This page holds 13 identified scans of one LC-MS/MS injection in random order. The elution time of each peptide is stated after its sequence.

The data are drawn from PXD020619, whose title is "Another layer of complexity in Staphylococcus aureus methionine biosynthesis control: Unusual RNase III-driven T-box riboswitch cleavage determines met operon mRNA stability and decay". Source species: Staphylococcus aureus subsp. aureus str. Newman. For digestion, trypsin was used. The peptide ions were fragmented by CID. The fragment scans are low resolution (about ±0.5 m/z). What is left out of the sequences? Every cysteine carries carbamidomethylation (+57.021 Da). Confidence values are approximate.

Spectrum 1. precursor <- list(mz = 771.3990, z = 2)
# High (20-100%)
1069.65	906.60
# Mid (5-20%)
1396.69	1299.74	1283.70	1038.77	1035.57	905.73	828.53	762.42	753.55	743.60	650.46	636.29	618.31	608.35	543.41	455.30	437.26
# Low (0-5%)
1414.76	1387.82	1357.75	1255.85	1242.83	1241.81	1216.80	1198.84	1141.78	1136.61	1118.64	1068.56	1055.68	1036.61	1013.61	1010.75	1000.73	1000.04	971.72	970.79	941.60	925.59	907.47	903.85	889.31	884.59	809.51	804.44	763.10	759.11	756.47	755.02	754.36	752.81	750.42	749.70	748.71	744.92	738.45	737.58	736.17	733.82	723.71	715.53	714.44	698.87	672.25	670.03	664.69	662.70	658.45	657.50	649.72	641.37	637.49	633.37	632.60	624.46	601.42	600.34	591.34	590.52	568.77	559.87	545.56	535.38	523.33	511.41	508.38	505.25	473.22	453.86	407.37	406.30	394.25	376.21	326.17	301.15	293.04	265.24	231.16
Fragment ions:
511.41,y4
624.46,y5 +L
738.45,y6 +N
809.51,y7 +A
906.60,y8 +P
1069.65,y9 +Y
535.38,y9++
1299.74,y11 +TE
650.46,y11++
473.22,b4
636.29,b5 +Y
326.17,b3-H2O
455.30,b4-H2O
618.31,b5-H2O
608.35,a5
1118.64,a10
762.42,parent-H2O++
637.49,b5 isotope
907.47,y8 isotope
Sequences that fit:
1. EITEYPANLDQLK(+8.01) - 0.99
Retention time: 86.9 min

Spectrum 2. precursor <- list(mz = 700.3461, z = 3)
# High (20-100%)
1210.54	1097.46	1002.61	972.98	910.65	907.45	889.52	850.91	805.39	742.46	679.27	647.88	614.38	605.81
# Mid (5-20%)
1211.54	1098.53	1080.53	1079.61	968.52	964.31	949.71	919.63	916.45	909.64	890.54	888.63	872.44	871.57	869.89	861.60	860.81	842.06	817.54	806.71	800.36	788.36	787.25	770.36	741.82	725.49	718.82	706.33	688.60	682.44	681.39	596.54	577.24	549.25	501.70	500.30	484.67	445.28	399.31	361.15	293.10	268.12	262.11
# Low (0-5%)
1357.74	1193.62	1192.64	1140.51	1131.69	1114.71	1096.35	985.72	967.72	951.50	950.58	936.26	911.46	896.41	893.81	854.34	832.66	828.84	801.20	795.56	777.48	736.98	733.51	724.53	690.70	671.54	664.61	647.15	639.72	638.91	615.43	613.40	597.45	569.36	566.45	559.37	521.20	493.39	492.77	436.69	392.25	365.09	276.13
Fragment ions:
399.31,y3 +MLK(+8.01)
500.30,y4 +T
614.38,y5 +N
742.46,y6 +Q
889.52,y7 +F
445.28,y7++
1002.61,y8 +I
501.70,y8++
1131.69,y9 +E
566.45,y9++
647.88,y10++ +Y
869.89,y14++
919.63,y15++ +V
262.11,b2 +FN
361.15,b3 +V
577.24,b5 +SE
706.33,b6 +E
805.39,b7 +V
968.52,b8 +Y
1097.46,b9 +E
549.25,b9++
1210.54,b10 +I
605.81,b10++
1357.74,b11 +F
679.27,b11++
800.36,b13++ +QN
850.91,b14++ +T
916.45,b15++ +M
972.98,b16++ +L
725.49,y6-NH3
871.57,y7-H2O
872.44,y7-NH3
688.60,y11-H2O++
910.65,y15-H2O++
559.37,b5-H2O
788.36,b7-NH3
1080.53,b9-NH3
842.06,b14-H2O++
907.45,b15-H2O++
615.43,y5 isotope
890.54,y7 isotope
1098.53,b9 isotope
1211.54,b10 isotope
Sequences that fit:
1. FNVSEEVYEIFQNTMLK(+8.01) - 0.99
Retention time: 145.7 min

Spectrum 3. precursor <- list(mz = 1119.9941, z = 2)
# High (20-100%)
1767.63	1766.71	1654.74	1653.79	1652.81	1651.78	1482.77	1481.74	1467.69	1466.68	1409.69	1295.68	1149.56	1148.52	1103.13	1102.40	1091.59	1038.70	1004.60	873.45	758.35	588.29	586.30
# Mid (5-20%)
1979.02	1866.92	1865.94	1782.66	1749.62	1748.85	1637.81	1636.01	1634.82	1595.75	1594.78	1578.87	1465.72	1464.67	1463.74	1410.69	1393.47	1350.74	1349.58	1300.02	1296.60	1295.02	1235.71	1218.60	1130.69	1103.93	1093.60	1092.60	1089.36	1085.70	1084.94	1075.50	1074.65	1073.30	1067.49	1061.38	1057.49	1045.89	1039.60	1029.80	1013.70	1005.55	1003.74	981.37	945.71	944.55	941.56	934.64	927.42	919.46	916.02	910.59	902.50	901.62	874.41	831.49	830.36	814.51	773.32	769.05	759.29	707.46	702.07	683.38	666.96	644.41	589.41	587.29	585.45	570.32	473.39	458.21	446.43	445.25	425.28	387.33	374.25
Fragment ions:
387.33,y3 +AMR(+10.01)
458.21,y4 +A
586.30,y6 +GA
758.35,y8 +GD
873.45,y9 +D
1004.60,y10 +M
1148.52,y12 +GS
1295.68,y13 +F
1409.69,y14 +N
1466.68,y15 +G
1594.78,y16 +Q
1651.78,y17 +G
1766.71,y18 +D
1865.94,y19 +V
1979.02,y20 +L
1038.70,y21++ +P
374.25,b3 +YPL
473.39,b4 +V
588.29,b5 +D
773.32,b7 +GQ
830.36,b8 +G
944.55,b9 +N
1235.71,b12 +FGS
1481.74,b14 +MD
1653.79,b16 +GD
683.38,y7-H2O
1634.82,y17-NH3
1748.85,y18-H2O
570.32,b5-H2O
927.42,b9-NH3
1074.65,b10-NH3
1218.60,b12-NH3
1349.58,b13-NH3
1463.74,b14-H2O
1464.67,b14-NH3
445.25,a4
1091.59,y11 or b10
587.29,y6 isotope
589.41,b5 isotope
759.29,y8 isotope
874.41,y9 isotope
1005.55,y10 isotope
1149.56,y12 isotope
1296.60,y13 isotope
1350.74,b13-NH3 isotope
1410.69,y14 isotope
1465.72,b14-NH3 isotope
1467.69,y15 isotope
1482.77,b14 isotope
1636.01,y17-NH3 isotope
1652.81,y17 isotope
1654.74,b16 isotope
1767.63,y18 isotope
1866.92,y19 isotope
Sequences that fit:
1. YPLVDGQGNFGSMDGDGAAAMR(+10.01) - 0.99
Retention time: 100.9 min

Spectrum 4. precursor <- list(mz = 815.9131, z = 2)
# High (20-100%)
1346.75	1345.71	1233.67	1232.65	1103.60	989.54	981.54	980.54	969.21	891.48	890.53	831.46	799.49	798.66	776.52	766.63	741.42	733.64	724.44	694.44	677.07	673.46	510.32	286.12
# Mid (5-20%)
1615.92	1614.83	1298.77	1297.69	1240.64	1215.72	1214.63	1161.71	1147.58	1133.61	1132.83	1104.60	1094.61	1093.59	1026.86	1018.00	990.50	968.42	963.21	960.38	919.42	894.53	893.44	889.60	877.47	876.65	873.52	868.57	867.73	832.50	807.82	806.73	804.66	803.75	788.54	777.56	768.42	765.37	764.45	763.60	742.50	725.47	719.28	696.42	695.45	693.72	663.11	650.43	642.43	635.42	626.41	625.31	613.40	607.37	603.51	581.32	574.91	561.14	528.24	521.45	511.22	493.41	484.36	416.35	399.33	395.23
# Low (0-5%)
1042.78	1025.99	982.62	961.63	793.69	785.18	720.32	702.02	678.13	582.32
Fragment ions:
484.36,y4
613.40,y5 +E
776.52,y6 +Y
890.53,y7 +N
989.54,y8 +V
1103.60,y9 +N
1232.65,y10 +E
1345.71,y11 +I
673.46,y11++
766.63,y12++ +W
286.12,b2 +VW
399.33,b3 +I
528.24,b4 +E
642.43,b5 +N
741.42,b6 +V
1147.58,b9 +NYE
873.52,y7-NH3
1214.63,y10-H2O
510.32,b4-H2O
625.31,b5-NH3
724.44,b6-NH3
511.22,b4-H2O isotope
626.41,b5-NH3 isotope
725.47,b6-NH3 isotope
742.50,b6 isotope
777.56,y6 isotope
891.48,y7 isotope
990.50,y8 isotope
1104.60,y9 isotope
1233.67,y10 isotope
1346.75,y11 isotope
Sequences that fit:
1. VWIENVNYEDTIK(+8.01) - 0.99
Retention time: 94.4 min

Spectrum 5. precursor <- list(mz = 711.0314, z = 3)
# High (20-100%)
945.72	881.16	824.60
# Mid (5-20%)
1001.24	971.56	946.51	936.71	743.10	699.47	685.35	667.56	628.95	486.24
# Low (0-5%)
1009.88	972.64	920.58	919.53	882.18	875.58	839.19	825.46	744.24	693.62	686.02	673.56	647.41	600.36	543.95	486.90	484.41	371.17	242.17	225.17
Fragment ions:
971.56,y8
486.24,y8++
543.95,y9++ +D
600.36,y10++ +I
628.95,y11++ +G
685.35,y12++ +L
743.10,y13++ +D
824.60,y14++ +Y
881.16,y15++ +L
945.72,y16++ +E
1009.88,y17++ +Q
673.56,y17+++
242.17,b2 +LQ
371.17,b3 +E
484.41,b4 +L
647.41,b5 +Y
936.71,y16-H2O++
972.64,y8 isotope
Sequences that fit:
1. LQELYDLGIDPFGSK(+8.01)FDR(+10.01) - 0.99
Retention time: 126.7 min

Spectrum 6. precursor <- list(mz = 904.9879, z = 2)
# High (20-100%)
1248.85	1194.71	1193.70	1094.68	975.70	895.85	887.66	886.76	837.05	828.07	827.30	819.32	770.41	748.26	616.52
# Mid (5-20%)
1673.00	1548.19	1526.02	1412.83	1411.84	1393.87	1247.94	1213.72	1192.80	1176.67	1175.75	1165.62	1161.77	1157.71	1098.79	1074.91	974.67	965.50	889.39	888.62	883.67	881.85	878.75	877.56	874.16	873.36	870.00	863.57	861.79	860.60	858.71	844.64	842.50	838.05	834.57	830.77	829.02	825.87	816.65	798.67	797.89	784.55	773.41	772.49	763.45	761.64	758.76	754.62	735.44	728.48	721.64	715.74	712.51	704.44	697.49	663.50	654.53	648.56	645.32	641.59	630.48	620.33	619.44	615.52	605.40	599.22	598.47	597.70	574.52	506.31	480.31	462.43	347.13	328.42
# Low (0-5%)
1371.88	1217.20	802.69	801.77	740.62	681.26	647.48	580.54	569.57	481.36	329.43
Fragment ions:
616.52,y5
715.74,y6 +V
844.64,y7 +E
975.70,y8 +M
1074.91,y9 +V
1161.77,y10 +S
1248.85,y11 +S
1411.84,y12 +Y
1526.02,y13 +N
763.45,y13++
1673.00,y14 +F
837.05,y14++
648.56,b5
735.44,b6 +S
834.57,b7 +V
965.50,b8 +M
1094.68,b9 +E
1193.70,b10 +V
598.47,y5-H2O
1393.87,y12-H2O
754.62,y13-H2O++
630.48,b5-H2O
1175.75,b10-H2O
697.49,y12-H2O++ or y6-H2O
828.07,b14++ or y14-H2O++
1194.71,b10 isotope
1412.83,y12 isotope
Sequences that fit:
1. K(+8.01)FNYSSVMEVPK(+8.01)IDK(+8.01) - 0.99
Retention time: 71.8 min

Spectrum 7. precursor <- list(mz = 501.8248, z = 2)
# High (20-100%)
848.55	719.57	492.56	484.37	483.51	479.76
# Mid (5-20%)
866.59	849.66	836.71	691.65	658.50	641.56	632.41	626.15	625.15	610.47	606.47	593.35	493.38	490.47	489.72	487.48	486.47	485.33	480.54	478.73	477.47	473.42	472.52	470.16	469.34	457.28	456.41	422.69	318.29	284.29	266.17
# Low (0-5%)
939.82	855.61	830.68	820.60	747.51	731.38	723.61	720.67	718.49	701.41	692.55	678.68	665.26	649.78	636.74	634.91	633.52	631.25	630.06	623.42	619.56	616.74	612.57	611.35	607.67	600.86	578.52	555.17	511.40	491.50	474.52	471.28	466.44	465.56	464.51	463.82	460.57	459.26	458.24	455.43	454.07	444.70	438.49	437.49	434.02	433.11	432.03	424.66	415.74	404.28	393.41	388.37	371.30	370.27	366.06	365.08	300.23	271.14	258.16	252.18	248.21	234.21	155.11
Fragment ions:
155.11,y1 +K(+8.01)
284.29,y2 +E
511.40,y5 +GGL
610.47,y6 +V
723.61,y7 +I
393.41,b3 +R(+10.01)LI
606.47,b6 +VGG
719.57,b7 +L
848.55,b8 +E
830.68,b8-H2O
691.65,a7
266.17,y2-H2O or b5-H2O++
611.35,y6 isotope
720.67,b7 isotope
849.66,b8 isotope
Sequences that fit:
1. R(+10.01)LIVGGLEK(+8.01) - 0.99
Retention time: 42.7 min

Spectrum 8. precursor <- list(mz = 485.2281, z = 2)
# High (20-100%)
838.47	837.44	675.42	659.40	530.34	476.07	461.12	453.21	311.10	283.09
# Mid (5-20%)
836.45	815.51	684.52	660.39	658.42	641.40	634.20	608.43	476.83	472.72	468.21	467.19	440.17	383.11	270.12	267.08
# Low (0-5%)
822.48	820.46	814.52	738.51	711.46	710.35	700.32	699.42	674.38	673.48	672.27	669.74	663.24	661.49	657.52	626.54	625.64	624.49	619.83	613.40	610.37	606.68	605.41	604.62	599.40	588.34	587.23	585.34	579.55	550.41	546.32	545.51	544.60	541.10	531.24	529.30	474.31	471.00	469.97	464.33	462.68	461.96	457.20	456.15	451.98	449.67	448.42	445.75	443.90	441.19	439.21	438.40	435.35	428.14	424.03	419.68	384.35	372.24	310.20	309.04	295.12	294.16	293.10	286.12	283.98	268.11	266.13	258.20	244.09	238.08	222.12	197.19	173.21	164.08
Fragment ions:
270.12,y2 +DK(+8.01)
530.34,y4 +FL
659.40,y5 +E
822.48,y6 +Y
311.10,b2 +M(+15.99)Y
440.17,b3 +E
587.23,b4 +F
700.32,b5 +L
641.40,y5-H2O
283.09,a2
476.07,parent-H2O++
441.19,b3 isotope
531.24,y4 isotope
660.39,y5 isotope
Sequences that fit:
1. M(+15.99)YEFLDK(+8.01) - 0.99
Retention time: 77.1 min

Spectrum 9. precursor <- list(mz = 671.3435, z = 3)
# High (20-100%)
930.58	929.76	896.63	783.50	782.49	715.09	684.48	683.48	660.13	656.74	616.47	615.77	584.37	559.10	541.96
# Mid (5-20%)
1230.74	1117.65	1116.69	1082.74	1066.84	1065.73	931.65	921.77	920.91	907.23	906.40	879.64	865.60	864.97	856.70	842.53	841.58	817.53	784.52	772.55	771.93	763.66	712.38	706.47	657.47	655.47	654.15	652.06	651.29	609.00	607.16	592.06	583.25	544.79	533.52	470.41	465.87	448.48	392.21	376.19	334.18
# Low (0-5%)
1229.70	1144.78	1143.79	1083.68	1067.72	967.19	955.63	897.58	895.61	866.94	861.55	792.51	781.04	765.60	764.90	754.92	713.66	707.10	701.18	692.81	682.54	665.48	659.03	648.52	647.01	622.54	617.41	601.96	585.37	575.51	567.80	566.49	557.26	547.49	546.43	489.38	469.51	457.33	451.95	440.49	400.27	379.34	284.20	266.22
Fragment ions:
284.20,y2 +EK(+8.01)
470.41,y3 +W
584.37,y4 +N
683.48,y5 +V
782.49,y6 +V
896.63,y7 +N
1082.74,y8 +W
541.96,y8++
1229.70,y9 +F
651.29,y10++ +A
817.53,y13++ +YIG
379.34,b3 +R(+10.01)PD
655.47,b5 +YI
712.38,b6 +G
783.50,b7 +A
465.87,b8++ +F
1116.69,b9 +W
559.10,b9++
1230.74,b10 +N
715.09,b12++ +VV
771.93,b13++ +N
864.97,b14++ +W
929.76,b15++ +E
266.22,y2-H2O
392.21,b7++ or y6++
615.77,b10++ or y9++
585.37,y4 isotope
784.52,b7 isotope
897.58,y7 isotope
1083.68,y8 isotope
1117.65,b9 isotope
Sequences that fit:
1. R(+10.01)PDYIGAFWNVVNWEK(+8.01) - 0.99
Retention time: 133.6 min

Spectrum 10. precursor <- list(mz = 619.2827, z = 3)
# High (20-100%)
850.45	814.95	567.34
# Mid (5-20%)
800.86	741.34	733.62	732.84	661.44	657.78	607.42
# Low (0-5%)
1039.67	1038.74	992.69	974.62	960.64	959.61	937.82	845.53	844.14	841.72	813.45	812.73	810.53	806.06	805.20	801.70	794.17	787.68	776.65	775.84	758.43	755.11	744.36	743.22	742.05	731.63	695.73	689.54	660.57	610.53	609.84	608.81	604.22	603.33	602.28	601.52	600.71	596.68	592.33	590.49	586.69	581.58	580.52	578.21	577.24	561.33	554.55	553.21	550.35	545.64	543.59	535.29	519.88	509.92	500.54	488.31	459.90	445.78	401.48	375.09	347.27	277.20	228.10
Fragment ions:
661.44,y11++
814.95,y13++ +FC
850.45,y14++ +A
567.34,y14+++
741.34,y12++ or a7
Sequences that fit:
1. GVAFCPHCDGPLFENK(+8.01) - 0.99
Retention time: 76.3 min

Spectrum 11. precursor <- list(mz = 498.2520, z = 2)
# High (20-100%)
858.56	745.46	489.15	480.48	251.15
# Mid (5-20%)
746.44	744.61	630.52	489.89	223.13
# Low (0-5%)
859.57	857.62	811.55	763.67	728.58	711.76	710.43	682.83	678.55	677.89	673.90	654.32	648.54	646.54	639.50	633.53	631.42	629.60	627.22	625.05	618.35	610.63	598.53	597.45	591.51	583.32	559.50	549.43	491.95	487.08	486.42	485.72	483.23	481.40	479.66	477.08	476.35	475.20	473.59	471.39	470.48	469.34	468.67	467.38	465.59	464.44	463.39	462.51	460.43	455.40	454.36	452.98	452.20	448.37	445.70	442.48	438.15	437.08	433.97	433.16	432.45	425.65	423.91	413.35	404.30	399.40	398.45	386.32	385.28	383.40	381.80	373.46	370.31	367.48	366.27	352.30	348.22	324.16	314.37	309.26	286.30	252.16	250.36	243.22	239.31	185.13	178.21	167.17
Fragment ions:
185.13,y1 +R(+10.01)
286.30,y2 +T
559.50,y4 +CI
630.52,y5 +A
745.46,y6 +D
858.56,y7 +L
251.15,b2 +HL
366.27,b3 +D
597.45,b5 +AC
710.43,b6 +I
348.22,b3-H2O
223.13,a2
489.15,parent-H2O++
598.53,b5 isotope
631.42,y5 isotope
746.44,y6 isotope
859.57,y7 isotope
Sequences that fit:
1. HLDACITR(+10.01) - 0.99
Retention time: 29.7 min

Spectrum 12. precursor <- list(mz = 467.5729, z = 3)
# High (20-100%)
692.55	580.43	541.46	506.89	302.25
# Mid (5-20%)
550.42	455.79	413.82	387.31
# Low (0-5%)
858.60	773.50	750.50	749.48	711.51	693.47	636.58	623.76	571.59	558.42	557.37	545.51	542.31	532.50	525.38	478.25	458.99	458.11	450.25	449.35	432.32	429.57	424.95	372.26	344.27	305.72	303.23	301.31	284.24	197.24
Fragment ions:
302.25,y2 +FK(+8.01)
305.72,y5++ +GK(+8.01)D
413.82,y7++ +SE
506.89,y9++ +GE
580.43,y10++ +F
550.42,b10++
372.26,b3-NH3
557.37,b5-H2O
541.46,b10-H2O++
387.31,b7-H2O++ or y10+++
Sequences that fit:
1. QLFGESEGK(+8.01)DFK(+8.01) - 0.99
Retention time: 55.1 min

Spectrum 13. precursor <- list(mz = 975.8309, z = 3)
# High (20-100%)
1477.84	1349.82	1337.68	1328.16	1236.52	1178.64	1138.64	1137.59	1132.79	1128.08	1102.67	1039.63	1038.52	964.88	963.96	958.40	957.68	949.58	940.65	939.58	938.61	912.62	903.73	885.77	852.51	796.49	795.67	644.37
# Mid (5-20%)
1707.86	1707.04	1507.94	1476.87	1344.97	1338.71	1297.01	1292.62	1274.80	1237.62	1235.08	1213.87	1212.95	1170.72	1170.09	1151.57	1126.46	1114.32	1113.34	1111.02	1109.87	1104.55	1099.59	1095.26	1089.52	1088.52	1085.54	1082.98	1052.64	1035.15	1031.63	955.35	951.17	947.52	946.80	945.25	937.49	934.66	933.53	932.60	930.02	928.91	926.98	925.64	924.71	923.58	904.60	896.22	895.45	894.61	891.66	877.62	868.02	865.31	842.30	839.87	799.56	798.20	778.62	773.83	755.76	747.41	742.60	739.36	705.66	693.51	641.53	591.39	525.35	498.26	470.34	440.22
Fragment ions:
644.37,y5
939.58,y8 +PVV
1102.67,y9 +Y
928.91,y15++
1099.59,y18++ +NID
1128.08,y19++ +G
1178.64,y20++ +T
1292.62,y22++ +DI
1349.82,y23++ +N
912.62,b16++
440.22,b4-NH3
937.49,b9-H2O
1052.64,b10-H2O
903.73,b16-H2O++
1132.79,b20-H2O++
842.30,b8 or y7
940.65,y8 isotope
Sequences that fit:
1. QVNDITGNIDFDK(+8.01)LNQYPVVPMNFK(+8.01) - 0.99
Retention time: 127.7 min